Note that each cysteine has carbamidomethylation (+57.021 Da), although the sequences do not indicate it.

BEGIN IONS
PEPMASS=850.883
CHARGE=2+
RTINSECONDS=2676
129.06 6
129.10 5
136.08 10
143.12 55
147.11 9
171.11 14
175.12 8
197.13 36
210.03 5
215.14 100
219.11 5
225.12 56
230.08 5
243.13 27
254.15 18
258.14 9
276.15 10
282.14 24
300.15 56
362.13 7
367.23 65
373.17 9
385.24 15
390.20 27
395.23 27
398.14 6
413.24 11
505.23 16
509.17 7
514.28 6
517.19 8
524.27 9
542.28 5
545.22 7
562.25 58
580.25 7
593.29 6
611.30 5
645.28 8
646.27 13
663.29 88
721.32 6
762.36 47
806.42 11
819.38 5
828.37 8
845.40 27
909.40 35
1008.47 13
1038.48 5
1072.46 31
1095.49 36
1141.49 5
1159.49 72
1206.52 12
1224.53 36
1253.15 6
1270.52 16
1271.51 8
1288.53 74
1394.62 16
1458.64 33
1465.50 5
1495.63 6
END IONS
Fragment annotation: 147.11 y1 +K | 276.15 y2 +E | 390.20 y3 +N | 505.23 y4 +D | 562.25 y5 +G | 663.29 y6 +T | 762.36 y7 +V | 909.40 y8 +M[Oxidation] | 1072.46 y9 +Y | 1159.49 y10 +S | 580.25 y10²⁺ | 1288.53 y11 +E | 1458.64 y13 +GI | 243.13 b2 +EI | 300.15 b3 +G | 413.24 b4 +I | 542.28 b5 +E | 1038.48 b9 | 129.10 y1-H2O | 258.14 y2-H2O | 373.17 y3-NH3 | 545.22 y5-NH3 | 645.28 y6-H2O | 646.27 y6-NH3 | 845.40 y8-CH4SO | 1008.47 y9-CH4SO | 1095.49 y10-CH4SO | 1141.49 y10-H2O | 1224.53 y11-CH4SO | 1270.52 y11-H2O | 1271.51 y11-NH3 | 721.32 y13-NH3²⁺ | 225.12 b2-H2O | 282.14 b3-H2O | 395.23 b4-H2O | 524.27 b5-H2O | 611.30 b6-H2O | 215.14 a2 | 385.24 a4 | 514.28 a5 | 143.12 IG-CO internal | 171.11 IG internal | 398.14 SYM[Oxidation] internal | 136.08 immonium Y
Matches:
1. EIGIESYM[Oxidation]VTGDNEK (prob. 80%)
2. ELGIESYM[Oxidation]VTGDNEK (prob. 20%)
The I/L forms fit the peaks equally well.

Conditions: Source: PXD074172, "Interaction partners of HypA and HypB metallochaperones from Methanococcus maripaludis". The biological source of the sample is Methanococcus maripaludis. Recorded for this sample: material: Strep-Tactin affinity-purified protein complexes. The digesting enzyme was trypsin. Mass spectrometer used: Orbitrap Fusion Lumos.